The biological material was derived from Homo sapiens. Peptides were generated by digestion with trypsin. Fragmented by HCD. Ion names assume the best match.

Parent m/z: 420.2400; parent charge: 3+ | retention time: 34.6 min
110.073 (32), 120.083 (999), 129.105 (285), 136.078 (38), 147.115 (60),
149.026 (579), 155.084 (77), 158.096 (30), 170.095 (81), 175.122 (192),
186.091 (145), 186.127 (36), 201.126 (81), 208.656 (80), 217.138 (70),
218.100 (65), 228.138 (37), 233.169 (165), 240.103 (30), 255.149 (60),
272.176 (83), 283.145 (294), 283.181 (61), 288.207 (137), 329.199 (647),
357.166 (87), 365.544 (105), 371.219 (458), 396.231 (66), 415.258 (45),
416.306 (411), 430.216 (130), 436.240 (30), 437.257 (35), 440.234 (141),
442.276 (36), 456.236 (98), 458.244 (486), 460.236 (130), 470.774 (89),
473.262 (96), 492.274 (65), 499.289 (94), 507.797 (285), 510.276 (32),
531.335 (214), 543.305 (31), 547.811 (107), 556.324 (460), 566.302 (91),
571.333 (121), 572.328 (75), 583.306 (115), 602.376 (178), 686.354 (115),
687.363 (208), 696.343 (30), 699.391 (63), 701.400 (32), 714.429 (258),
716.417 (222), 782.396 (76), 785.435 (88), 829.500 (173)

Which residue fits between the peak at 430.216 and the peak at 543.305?
The separation is 113.089, consistent with leucine or isoleucine (L/I) at residue mass 113.084.

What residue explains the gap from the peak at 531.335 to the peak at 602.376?
Between the peaks lies a gap of 71.041, matching alanine (A), for which the residue mass is 71.037.

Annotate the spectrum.
* 147.115 = y(1)
* 416.306 = y(3)
* 208.656 = y(3)++
* 531.335 = y(4)
* 602.376 = y(5)
* 716.417 = y(6)
* 829.500 = y(7)
* 415.258 = y(7)++
* 507.797 = y(9)++
* 556.324 = y(10)++
* 371.219 = y(10)+++
* 430.216 = b(4)
* 543.305 = b(5)
* 129.105 = y(1)-H2O
* 699.391 = y(6)-NH3
* 470.774 = y(8)-NH3++
* 547.811 = y(10)-NH3++
* 217.138 = a(2)
* 283.145 = internal PGQ
* 396.231 = internal PGQL
* 510.276 = internal PGQLN
* 120.083 = imm F

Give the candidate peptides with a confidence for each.
FPGQLNADLRK (90%); FPNVNRN[+0.9840]KIR (5%)
Another sequence also explains some of the peaks.